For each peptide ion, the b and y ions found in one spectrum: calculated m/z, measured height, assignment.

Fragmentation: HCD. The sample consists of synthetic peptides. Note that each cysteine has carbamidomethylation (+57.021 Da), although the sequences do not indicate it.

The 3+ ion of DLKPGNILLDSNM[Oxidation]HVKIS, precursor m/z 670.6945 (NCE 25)
106.050 <348> y1;
110.071 <107> immonium H;
219.134 <621> y2;
229.118 <563> b2;
347.229 <1000> y3;
357.213 <316> b3;
369.711 <334> b7++;
426.253 <328> b8++;
446.297 <361> y4;
466.237 <215> y8++;
482.795 <81> b9++;
580.292 <125> y10++;
625.330 <502> b6;
714.364 <107> b13++;
730.392 <130> y6;
738.414 <896> b7;
827.435 <383> y15++;
1046.494 <182> y9;
1159.578 <113> y10

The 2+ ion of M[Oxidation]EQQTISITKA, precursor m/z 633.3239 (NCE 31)
218.150 <621> y2;
277.085 <538> b2;
319.198 <841> y3;
405.144 <556> b3;
432.282 <206> y4;
519.314 <1000> y5;
533.202 <183> b4;
634.250 <168> b5;
733.445 <731> y7;
861.504 <421> y8;
989.563 <411> y9;
1118.605 <130> y10

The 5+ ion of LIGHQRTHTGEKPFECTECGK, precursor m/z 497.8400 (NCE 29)
147.113 <177> y1;
182.586 <43> y3++;
204.134 <297> y2;
227.175 <500> b2;
284.197 <31> b3;
297.631 <90> y5++;
315.179 <49> b8+++;
348.861 <48> b9+++;
364.165 <1000> y3;
377.647 <134> y6++;
410.883 <38> b11+++;
472.265 <200> b8++;
493.208 <587> y4;
514.890 <67> y13+++;
534.955 <60> b14+++;
564.228 <299> y9++;
577.969 <288> b15+++;
615.821 <122> b11++;
628.276 <70> y10++;
631.313 <233> b16+++;
646.293 <153> y16+++;
664.995 <109> b17+++;
679.868 <65> b12++;
688.979 <723> y17+++;
708.009 <54> b18+++;
721.308 <229> y12++;
734.665 <66> y18+++;
753.672 <162> y19+++;
754.286 <384> y6;
771.832 <201> y13++;
883.328 <144> y7;
1030.397 <53> y8;
1127.450 <116> y9

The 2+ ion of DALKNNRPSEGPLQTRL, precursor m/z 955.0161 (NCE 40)
187.071 <256> b2;
300.155 <79> b3;
389.251 <76> y3;
517.309 <81> y4;
542.293 <79> b5;
591.797 <79> b11++;
627.352 <73> y11++;
684.373 <63> y12++;
696.865 <109> b13++;
727.446 <65> y6;
784.468 <639> y7;
812.437 <170> b7;
889.469 <180> b16++;
897.503 <469> y16++;
1097.595 <1000> y10;
1125.565 <169> b10;
1182.586 <110> b11

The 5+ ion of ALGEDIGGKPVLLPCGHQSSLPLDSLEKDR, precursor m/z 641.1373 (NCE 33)
175.119 <428> y1;
185.128 <992> b2;
209.624 <19> y3++;
242.150 <172> b3;
274.145 <31> y4++;
290.146 <110> y2;
330.687 <99> y5++;
371.193 <52> b4;
374.203 <534> y6++;
418.241 <330> y3;
431.717 <191> y7++;
486.219 <83> b5;
488.259 <67> y8++;
536.785 <1000> y9++;
542.281 <64> y14+++;
547.283 <610> y4;
561.288 <40> y15+++;
593.327 <71> y10++;
599.304 <41> b6;
614.632 <26> y16+++;
636.843 <44> y11++;
646.983 <667> y17+++;
660.367 <212> y5;
680.359 <312> y12++;
684.677 <133> y18+++;
722.372 <66> y19+++;
744.389 <106> y13++;
747.400 <518> y6;
755.395 <832> y20+++;
787.746 <186> y21+++;
812.918 <77> y14++;
830.444 <70> y22+++;
841.429 <115> y15++;
841.441 <115> b9;
862.427 <698> y7;
906.153 <29> y25+++;
921.444 <96> y16++;
944.496 <31> y26+++;
965.496 <112> b19++;
969.971 <834> y17++;
975.511 <203> y8;
1026.513 <130> y18++;
1072.563 <583> y9;
1083.055 <112> y19++;
1132.589 <34> y20++;
1181.115 <153> y21++;
1185.647 <42> y10;
1272.679 <64> y11;
1273.673 <37> y23++;
1359.711 <64> y12;
1487.770 <32> y13

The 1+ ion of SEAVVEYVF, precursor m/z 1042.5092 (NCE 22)
166.086 <2> y1;
217.082 <5> b2;
265.155 <17> y2;
288.119 <53> b3;
387.187 <202> b4;
428.218 <20> y3;
486.256 <239> b5;
557.261 <64> y4;
615.298 <377> b6;
656.329 <67> y5;
755.397 <11> y6;
778.362 <1000> b7;
826.435 <12> y7;
877.430 <755> b8

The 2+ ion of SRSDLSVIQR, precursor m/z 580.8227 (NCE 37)
175.119 <1000> y1;
244.140 <184> b2;
303.178 <222> y2;
323.661 <22> b6++;
331.172 <57> b3;
373.196 <12> b7++;
416.262 <212> y3;
429.738 <12> b8++;
446.199 <743> b4;
515.330 <167> y4;
537.307 <74> y9++;
559.283 <109> b5;
602.362 <603> y5;
646.315 <440> b6;
715.446 <865> y6;
745.384 <827> b7;
830.473 <561> y7;
858.468 <378> b8;
917.505 <766> y8;
986.527 <216> b9

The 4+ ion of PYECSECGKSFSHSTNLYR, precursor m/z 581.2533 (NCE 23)
175.119 <15> y1;
261.123 <219> b2;
377.198 <50> y6++;
390.166 <79> b3;
445.728 <32> y7++;
451.266 <30> y3;
489.244 <38> y8++;
519.581 <133> y13+++;
523.875 <243> b13+++;
550.197 <36> b4;
552.885 <196> b14+++;
562.595 <69> y14+++;
562.778 <53> y9++;
565.309 <127> y4;
586.568 <36> b15+++;
591.606 <80> y15+++;
606.294 <139> y10++;
644.949 <222> y16+++;
662.277 <46> b17+++;
666.357 <159> y5;
670.341 <31> y11++;
687.963 <1000> y17+++;
698.852 <58> y12++;
742.318 <663> y18+++;
753.389 <269> y6;
778.867 <98> y13++;
785.308 <55> b13++

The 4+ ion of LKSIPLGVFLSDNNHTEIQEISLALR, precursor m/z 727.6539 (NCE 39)
175.119 <792> y1;
242.186 <138> b2;
270.181 <149> b5++;
288.203 <176> y2;
359.240 <279> y3;
442.302 <201> b4;
472.324 <256> y4;
559.356 <1000> y5;
672.440 <419> y6;
705.391 <94> y12++;
801.483 <387> y7;
808.529 <266> b8;
819.434 <83> y14++;
850.458 <97> b23+++;
920.463 <159> y16++;
929.541 <305> y8;
933.491 <73> b17++;
977.005 <75> y17++;
1042.625 <160> y9;
1050.540 <79> y18++;
1171.668 <222> y10;
1272.716 <318> y11;
1409.775 <107> y12

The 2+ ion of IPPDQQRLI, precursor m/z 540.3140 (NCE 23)
132.102 <5> y1;
211.144 <180> b2;
418.225 <7> b7++;
423.224 <8> b4;
435.246 <82> y7++;
474.767 <36> b8++;
483.772 <1000> y8++;
529.346 <8> y4;
657.404 <14> y5;
772.431 <9> y6;
869.484 <500> y7;
966.537 <23> y8

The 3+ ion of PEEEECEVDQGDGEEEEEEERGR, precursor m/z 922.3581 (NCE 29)
175.119 <133> y1;
194.624 <124> y3++;
227.103 <910> b2;
356.145 <608> b3;
485.188 <455> b4;
581.752 <105> y9++;
614.230 <319> b5;
674.784 <879> y11++;
760.808 <373> y13++;
824.838 <1000> y14++;
882.351 <850> y15++;
903.304 <234> b7;
904.412 <127> y7;
931.885 <623> y16++;
996.407 <628> y17++;
1076.422 <993> y18++;
1117.399 <142> b9;
1140.943 <568> y19++;
1205.465 <626> y20++;
1269.986 <900> y21++;
1334.507 <316> y22++

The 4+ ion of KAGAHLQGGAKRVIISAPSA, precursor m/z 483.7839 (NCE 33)
110.071 <54> immonium H;
177.087 <207> y2;
200.139 <42> b2;
233.132 <54> b5++;
274.140 <772> y3;
289.674 <76> b6++;
328.198 <30> b4;
353.703 <190> b7++;
382.214 <41> b8++;
392.563 <23> b12+++;
410.725 <28> b9++;
425.586 <47> b13+++;
446.243 <37> b10++;
457.277 <35> y9++;
463.281 <142> b14+++;
465.257 <293> b5;
489.960 <20> y15+++;
500.976 <129> b15+++;
510.291 <219> b11++;
521.324 <26> y10++;
529.986 <408> b16+++;
553.665 <1000> b17+++;
578.332 <174> y18+++;
578.341 <174> b6;
586.016 <54> b18+++;
588.341 <21> b12++;
637.876 <64> b13++;
694.418 <186> b14++;
706.399 <53> b7;
734.436 <24> y15++;
750.960 <133> b15++;
757.445 <112> y8;
794.476 <292> b16++;
829.994 <410> b17++

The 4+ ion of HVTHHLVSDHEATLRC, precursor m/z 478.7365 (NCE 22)
179.048 <91> y1;
237.135 <119> b2;
238.124 <23> b4++;
275.144 <38> y4++;
306.654 <410> b5++;
335.150 <96> y2;
363.196 <322> b6++;
375.184 <42> y6++;
388.528 <362> b10+++;
412.730 <77> b7++;
431.543 <1000> b11+++;
443.714 <161> y7++;
448.234 <118> y3;
455.222 <435> b12+++;
475.241 <503> b4;
479.902 <833> y12+++;
488.904 <119> b13+++;
513.759 <278> b9++;
544.743 <121> y9++;
549.281 <375> y4;
559.271 <328> y14+++;
578.633 <48> b15+++;
582.289 <216> b10++;
592.293 <219> y15+++;
594.277 <569> y10++;
612.300 <55> b5;
620.318 <530> y5;
650.819 <425> y11++;
719.349 <61> y12++;
749.361 <181> y6